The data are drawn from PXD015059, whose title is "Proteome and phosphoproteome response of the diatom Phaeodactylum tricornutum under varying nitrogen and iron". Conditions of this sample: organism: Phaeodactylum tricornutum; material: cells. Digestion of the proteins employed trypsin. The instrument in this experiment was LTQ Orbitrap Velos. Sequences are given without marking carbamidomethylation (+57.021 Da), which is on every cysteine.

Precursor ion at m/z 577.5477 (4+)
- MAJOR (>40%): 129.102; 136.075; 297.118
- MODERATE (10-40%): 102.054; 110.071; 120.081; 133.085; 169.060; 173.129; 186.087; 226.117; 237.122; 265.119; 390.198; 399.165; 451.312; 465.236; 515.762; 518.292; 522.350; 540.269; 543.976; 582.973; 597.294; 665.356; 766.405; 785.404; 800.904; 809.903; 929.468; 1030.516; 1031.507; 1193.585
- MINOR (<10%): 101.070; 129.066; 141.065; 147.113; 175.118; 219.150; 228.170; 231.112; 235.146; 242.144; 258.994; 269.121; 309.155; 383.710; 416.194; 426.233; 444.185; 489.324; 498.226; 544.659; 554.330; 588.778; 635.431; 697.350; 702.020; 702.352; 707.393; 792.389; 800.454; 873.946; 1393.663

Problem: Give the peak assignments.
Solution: 147.113 -> y1 | 390.198 -> y3 | 518.292 -> y4 | 665.356 -> y5 | 766.405 -> y6 | 383.710 -> y6^2 | 929.468 -> y7 | 465.236 -> y7^2 | 1030.516 -> y8 | 515.762 -> y8^2 | 1193.585 -> y9 | 597.294 -> y9^2 | 697.350 -> y11^2 | 809.903 -> y13^2 | 540.269 -> y13^3 | 873.946 -> y14^2 | 582.973 -> y14^3 | 129.102 -> y1-H2O | 588.778 -> y9-NH3^2 | 800.904 -> y13-H2O^2 | 169.060 -> b2-H2O | 297.118 -> b3-H2O | 444.185 -> b4-H2O | 102.054 -> a1 | 186.087 -> internal GQ | 226.117 -> internal PQ | 228.170 -> internal VK | 237.122 -> internal YT-CO | 265.119 -> internal YT | 426.233 -> internal PQTV | 101.070 -> imm(Q) | 120.081 -> imm(F) | 136.075 -> imm(Y)

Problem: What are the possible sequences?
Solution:
- EGQFVKPQTVYTYTFKNEK (0.99)

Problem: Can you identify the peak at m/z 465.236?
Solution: The peak at m/z 465.236 comes from y7^2, that is, the last 7 residues (YTFKNEK), charge 2+.

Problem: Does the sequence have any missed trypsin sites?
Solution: 1, C-terminal to K16.

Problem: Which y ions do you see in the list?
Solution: y1, y3, y4, y5, y6, y7, y8, y9, y11, y13 and y14.